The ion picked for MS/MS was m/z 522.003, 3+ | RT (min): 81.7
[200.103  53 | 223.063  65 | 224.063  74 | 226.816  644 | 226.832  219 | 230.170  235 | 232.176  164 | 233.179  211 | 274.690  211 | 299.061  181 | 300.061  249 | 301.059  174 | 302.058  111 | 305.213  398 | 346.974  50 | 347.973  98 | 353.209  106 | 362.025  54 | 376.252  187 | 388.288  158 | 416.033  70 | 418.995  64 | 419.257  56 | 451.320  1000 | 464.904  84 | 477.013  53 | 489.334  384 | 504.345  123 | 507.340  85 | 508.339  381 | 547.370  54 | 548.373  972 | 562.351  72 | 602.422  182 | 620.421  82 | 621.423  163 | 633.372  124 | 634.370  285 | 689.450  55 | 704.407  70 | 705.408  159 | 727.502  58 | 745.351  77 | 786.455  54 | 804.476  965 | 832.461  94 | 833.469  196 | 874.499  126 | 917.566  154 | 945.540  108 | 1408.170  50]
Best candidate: [TMTpro]-AILSDIVPK[TMTpro]
Match confidence: near certain, 99%
Not ruled out: none found
Backbone bonds with an ion: 8 of 8; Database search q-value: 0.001; Neutral mass: 1562.987 Da; Order not fixed by the main ion series: none
Ion assignments:
274.690 y2++
305.213 cleaved tag
376.252 b1+
451.320 y1+
489.334 b2+
548.373 y2+
602.422 b3+
689.450 b4+
786.455 b5-H2O+
804.476 b5+
917.566 b6+

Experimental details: Organism(s): Bdellovibrio bacteriovorus HD100. The sample was digested using trypsin. The peptides were measured on Orbitrap Fusion Lumos.